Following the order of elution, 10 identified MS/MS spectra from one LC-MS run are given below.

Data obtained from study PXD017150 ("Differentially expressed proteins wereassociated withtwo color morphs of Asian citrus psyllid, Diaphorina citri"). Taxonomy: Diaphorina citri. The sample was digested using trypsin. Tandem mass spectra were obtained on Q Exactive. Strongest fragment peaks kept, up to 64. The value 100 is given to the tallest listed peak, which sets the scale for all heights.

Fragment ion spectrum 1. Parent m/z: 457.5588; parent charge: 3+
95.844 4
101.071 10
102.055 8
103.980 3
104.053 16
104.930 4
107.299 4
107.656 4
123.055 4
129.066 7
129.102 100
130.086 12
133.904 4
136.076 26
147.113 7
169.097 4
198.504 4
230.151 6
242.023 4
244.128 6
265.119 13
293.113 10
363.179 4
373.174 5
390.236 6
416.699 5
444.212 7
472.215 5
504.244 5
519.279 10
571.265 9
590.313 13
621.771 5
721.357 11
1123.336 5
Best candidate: TKYEQMAEKDK
Assignment confidence: 0.99
PTMs: none
Molecular formula: C58H95N15O21S
Source protein: Uncharacterized protein LOC103524935 isoform X1 (LOC103524935, A0A1S3DUL1)
Measured neutral mass: 1369.655 Da
Ion assignments:
- 147.11: y1
- 390.24: y3
- 519.28: y4
- 590.31: y5
- 721.36: y6
- 571.27: y9++
- 230.15: b2
- 129.10: y1-H2O
- 130.09: y1-NH3
- 244.13: y2-H2O
- 416.70: y7-NH3++
- 504.24: b4-H2O
- 373.17: int EKD
- 444.21: int AEKD
- 101.07: immonium Q
- 102.06: immonium E
- 104.05: immonium M
- 136.08: immonium Y

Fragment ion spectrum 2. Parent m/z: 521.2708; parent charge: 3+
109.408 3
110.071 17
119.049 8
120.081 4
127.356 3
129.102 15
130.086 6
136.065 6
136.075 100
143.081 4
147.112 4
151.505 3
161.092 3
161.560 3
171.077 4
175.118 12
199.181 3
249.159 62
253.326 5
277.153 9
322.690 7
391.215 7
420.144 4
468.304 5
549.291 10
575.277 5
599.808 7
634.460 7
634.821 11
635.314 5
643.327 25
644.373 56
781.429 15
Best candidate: YLSTTTNHPTGTLR
Assignment confidence: 0.90
PTMs: none
Molecular formula: C67H108N20O23
Source protein: Uncharacterized protein LOC103523903 (LOC103523903, A0A1S3DU64)
Measured neutral mass: 1560.791 Da
Ion assignments:
- 175.12: y1
- 644.37: y6
- 322.69: y6++
- 781.43: y7
- 391.22: y7++
- 549.29: y10++
- 599.81: y11++
- 643.33: y12++
- 277.15: b2
- 634.82: y12-NH3++
- 249.16: a2
- 110.07: immonium H
- 136.08: immonium Y

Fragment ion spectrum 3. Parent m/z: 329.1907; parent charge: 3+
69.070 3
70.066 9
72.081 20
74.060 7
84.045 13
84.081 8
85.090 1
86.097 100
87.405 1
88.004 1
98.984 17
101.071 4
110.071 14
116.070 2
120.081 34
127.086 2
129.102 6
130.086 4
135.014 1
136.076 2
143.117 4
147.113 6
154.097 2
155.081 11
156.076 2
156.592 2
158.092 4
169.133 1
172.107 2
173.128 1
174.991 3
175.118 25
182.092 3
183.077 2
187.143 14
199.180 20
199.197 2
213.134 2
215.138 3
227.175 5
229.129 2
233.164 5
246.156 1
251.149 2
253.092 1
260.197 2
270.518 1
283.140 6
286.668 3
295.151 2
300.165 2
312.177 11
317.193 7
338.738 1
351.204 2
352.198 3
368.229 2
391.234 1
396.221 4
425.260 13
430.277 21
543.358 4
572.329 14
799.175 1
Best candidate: QATIFLHR
Assignment confidence: 0.98
PTMs: none
Molecular formula: C45H72N14O11
Source protein: 60S ribosomal protein L4-B-like (LOC103520095, A0A3Q0JK01)
Measured neutral mass: 984.550 Da
Ion assignments:
- 175.12: y1
- 312.18: y2
- 156.59: y2++
- 425.26: y3
- 213.13: y3++
- 572.33: y4
- 286.67: y4++
- 158.09: y1-NH3
- 295.15: y2-NH3
- 182.09: b2-H2O
- 183.08: b2-NH3
- 283.14: b3-H2O
- 396.22: b4-H2O
- 101.07: a1
- 172.11: a2
- 187.14: int TI-CO
- 215.14: int TI
- 251.15: int LH
- 74.06: immonium T
- 84.05: immonium Q-NH3
- 86.10: immonium L/I
- 110.07: immonium H
- 120.08: immonium F

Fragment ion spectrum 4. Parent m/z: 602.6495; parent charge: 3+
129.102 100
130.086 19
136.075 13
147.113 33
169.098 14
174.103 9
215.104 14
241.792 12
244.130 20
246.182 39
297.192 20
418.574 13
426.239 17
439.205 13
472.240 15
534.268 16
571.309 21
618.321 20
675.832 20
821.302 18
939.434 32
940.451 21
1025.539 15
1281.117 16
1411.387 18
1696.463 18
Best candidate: VDKIDPAKETFNSDVK
Assignment confidence: 0.90
PTMs: none
Molecular formula: C79H128N20O28
Source protein: LOW QUALITY PROTEIN: apolipophorins-like (LOC103505251, A0A3Q0IJI9)
Measured neutral mass: 1804.927 Da
Ion assignments:
- 147.11: y1
- 246.18: y2
- 939.43: y8
- 534.27: y9++
- 618.32: y11++
- 675.83: y12++
- 215.10: b2
- 571.31: b5
- 129.10: y1-H2O
- 130.09: y1-NH3
- 297.19: int PAK
- 426.24: int PAKE
- 472.24: int DKID

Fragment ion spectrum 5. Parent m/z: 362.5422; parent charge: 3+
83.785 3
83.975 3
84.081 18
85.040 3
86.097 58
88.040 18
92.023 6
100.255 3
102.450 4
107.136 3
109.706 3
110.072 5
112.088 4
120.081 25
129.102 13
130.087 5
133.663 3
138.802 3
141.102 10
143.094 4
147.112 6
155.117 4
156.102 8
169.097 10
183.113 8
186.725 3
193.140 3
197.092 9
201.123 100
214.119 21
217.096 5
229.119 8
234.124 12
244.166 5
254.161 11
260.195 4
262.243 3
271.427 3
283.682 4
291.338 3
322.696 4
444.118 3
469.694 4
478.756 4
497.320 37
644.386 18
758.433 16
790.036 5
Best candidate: DLVNFPRPK
Assignment confidence: 0.99
PTMs: none
Molecular formula: C50H80N14O13
Measured neutral mass: 1084.605 Da
Ion assignments:
- 147.11: y1
- 244.17: y2
- 497.32: y4
- 644.39: y5
- 322.70: y5++
- 758.43: y6
- 229.12: b2
- 129.10: y1-H2O
- 130.09: y1-NH3
- 88.04: a1
- 201.12: a2
- 214.12: int VN
- 254.16: int PR
- 84.08: immonium K-NH3
- 86.10: immonium L/I
- 112.09: immonium R-NH3
- 120.08: immonium F

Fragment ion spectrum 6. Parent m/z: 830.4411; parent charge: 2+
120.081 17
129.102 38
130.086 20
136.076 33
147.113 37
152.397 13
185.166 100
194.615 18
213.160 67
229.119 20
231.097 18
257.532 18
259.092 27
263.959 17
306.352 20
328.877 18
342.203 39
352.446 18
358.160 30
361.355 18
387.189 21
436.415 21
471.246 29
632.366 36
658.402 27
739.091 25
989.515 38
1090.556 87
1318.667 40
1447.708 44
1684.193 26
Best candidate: IVEEVTEEVKEEVK
Assignment confidence: 0.99
PTMs: none
Molecular formula: C72H122N16O28
Source protein: Neurofilament heavy polypeptide (LOC103516499, A0A3Q0J881)
Measured neutral mass: 1658.868 Da
Ion assignments:
- 147.11: y1
- 632.37: y5
- 989.52: y8
- 1090.56: y9
- 1318.67: y11
- 1447.71: y12
- 213.16: b2
- 342.20: b3
- 471.25: b4
- 129.10: y1-H2O
- 130.09: y1-NH3
- 185.17: a2
- 229.12: int VE
- 231.10: int TE
- 259.09: int EE
- 358.16: int VEE
- 387.19: int KEE

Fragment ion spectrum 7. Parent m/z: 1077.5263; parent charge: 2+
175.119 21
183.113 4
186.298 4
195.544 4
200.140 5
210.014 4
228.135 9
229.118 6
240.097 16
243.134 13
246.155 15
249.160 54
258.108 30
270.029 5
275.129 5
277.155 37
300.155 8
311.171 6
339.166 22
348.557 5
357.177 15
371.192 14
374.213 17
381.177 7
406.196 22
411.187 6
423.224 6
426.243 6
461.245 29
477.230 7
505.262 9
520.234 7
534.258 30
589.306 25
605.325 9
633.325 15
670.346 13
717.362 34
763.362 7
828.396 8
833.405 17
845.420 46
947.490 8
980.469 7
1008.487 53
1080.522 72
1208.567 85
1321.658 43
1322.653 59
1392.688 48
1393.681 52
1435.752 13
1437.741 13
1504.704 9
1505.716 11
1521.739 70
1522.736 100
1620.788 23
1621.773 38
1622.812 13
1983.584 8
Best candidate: YIEQVEALEAYQQQSQAR
Assignment confidence: 0.99
PTMs: none
Molecular formula: C93H144N26O33
Source protein: LOW QUALITY PROTEIN: titin (LOC103524768, A0A3Q0IN52)
Measured neutral mass: 2153.038 Da
Ion assignments:
- 175.12: y1
- 246.16: y2
- 374.21: y3
- 461.25: y4
- 589.31: y5
- 717.36: y6
- 845.42: y7
- 1008.49: y8
- 1208.57: y10
- 1321.66: y11
- 1392.69: y12
- 1521.74: y13
- 1620.79: y14
- 277.16: b2
- 406.20: b3
- 534.26: b4
- 633.33: b5
- 833.41: b7
- 828.40: y7-NH3
- 1504.70: y13-NH3
- 249.16: a2
- 200.14: int QV-CO
- 228.14: int QV
- 229.12: int VE
- 240.10: int EQ-H2O
- 243.13: int IE
- 258.11: int EQ
- 300.16: int VEA
- 339.17: int EQV-H2O
- 357.18: int EQV
- 371.19: int IEQ
- 1322.65: y11 M+1
- 1393.68: y12 M+1
- 1505.72: y13-NH3 M+1
- 1522.74: y13 M+1

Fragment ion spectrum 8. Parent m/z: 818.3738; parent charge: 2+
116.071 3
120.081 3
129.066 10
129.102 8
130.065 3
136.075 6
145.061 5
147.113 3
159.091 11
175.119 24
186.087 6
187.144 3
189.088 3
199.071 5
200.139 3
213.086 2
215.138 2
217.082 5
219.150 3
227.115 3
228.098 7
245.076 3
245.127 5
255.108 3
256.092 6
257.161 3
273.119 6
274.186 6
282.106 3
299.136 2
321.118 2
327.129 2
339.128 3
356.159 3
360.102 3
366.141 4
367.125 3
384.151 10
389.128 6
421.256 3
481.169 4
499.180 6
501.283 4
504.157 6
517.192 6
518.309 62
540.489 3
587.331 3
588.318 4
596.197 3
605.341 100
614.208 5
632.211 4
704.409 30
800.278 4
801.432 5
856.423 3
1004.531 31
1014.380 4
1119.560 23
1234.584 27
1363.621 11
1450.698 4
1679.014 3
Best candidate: GAGSEDDWNVSPFVR
Assignment confidence: 0.99
PTMs: none
Molecular formula: C71H102N20O25
Source protein: NADH dehydrogenase [ubiquinone] 1 beta subcomplex subunit 10 (LOC108253180, A0A3Q0J698)
Measured neutral mass: 1634.733 Da
Ion assignments:
- 175.12: y1
- 274.19: y2
- 421.26: y3
- 518.31: y4
- 605.34: y5
- 704.41: y6
- 1004.53: y8
- 1119.56: y9
- 1234.58: y10
- 1363.62: y11
- 129.07: b2
- 186.09: b3
- 273.12: b4
- 517.19: b6
- 632.21: b7
- 257.16: y2-NH3
- 501.28: y4-NH3
- 587.33: y5-H2O
- 588.32: y5-NH3
- 801.43: y7-NH3
- 255.11: b4-H2O
- 384.15: b5-H2O
- 499.18: b6-H2O
- 614.21: b7-H2O
- 800.28: b8-H2O
- 1014.38: b10-NH3
- 245.13: a4
- 145.06: int GS
- 189.09: int SE-CO
- 199.07: int SE-H2O
- 217.08: int SE
- 245.08: int ED
- 360.10: int EDD
- 389.13: int GSED
- 120.08: immonium F
- 159.09: immonium W

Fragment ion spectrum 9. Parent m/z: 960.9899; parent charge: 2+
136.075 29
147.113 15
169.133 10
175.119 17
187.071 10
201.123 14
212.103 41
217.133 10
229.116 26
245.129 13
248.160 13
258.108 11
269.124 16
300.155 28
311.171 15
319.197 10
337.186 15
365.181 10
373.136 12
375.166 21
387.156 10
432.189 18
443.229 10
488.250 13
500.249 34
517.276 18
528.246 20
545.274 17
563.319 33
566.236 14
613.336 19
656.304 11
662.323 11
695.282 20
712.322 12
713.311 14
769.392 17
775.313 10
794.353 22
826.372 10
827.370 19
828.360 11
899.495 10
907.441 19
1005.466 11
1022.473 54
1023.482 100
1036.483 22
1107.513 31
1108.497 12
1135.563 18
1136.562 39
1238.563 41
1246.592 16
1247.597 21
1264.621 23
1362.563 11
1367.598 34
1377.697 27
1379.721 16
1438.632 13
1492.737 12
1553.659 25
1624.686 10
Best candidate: LGPNYLQLPVNC(mmts)PFATK
Assignment confidence: 0.99
PTMs: methylthio (MMTS) blocking on C12
Molecular formula: C88H137N21O23S2
Measured neutral mass: 1919.965 Da
Ion assignments:
- 147.11: y1
- 248.16: y2
- 319.20: y3
- 563.32: y5
- 712.32: y6
- 826.37: y7
- 1022.47: y9
- 1135.56: y10
- 545.27: b5
- 899.50: b8
- 695.28: y6-NH3
- 1005.47: y9-NH3
- 1246.59: y11-NH3
- 365.18: b4-NH3
- 528.25: b5-NH3
- 769.39: b7-NH3
- 517.28: a5
- 269.12: int GPN
- 311.17: int PVN
- 375.17: int PNY
- 432.19: int GPNY
- 488.25: int PNYL
- 136.08: immonium Y
- 1247.60: y11-NH3 M+1

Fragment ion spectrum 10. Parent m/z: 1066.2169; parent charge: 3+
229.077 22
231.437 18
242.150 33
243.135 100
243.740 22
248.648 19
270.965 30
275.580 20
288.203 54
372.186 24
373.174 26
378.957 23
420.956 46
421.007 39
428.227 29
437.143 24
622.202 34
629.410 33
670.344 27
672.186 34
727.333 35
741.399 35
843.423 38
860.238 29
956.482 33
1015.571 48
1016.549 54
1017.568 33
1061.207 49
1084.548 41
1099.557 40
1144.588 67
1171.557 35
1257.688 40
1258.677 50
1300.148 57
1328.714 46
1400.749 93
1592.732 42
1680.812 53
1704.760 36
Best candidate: LEVEKDELQAALEEAEAALEQEENKVLR
Assignment confidence: 0.90
PTMs: none
Molecular formula: C136H226N36O52
Source protein: Myosin heavy chain, muscle-like (LOC103512418, A0A3Q0IZQ4)
Measured neutral mass: 3195.629 Da
Ion assignments:
- 288.20: y2
- 629.41: y5
- 1015.57: y8
- 1144.59: y9
- 1257.69: y10
- 1328.71: y11
- 243.14: b2
- 843.42: b7
- 956.48: b8
- 1084.55: b9
- 372.19: int ENK
- 373.17: int EKD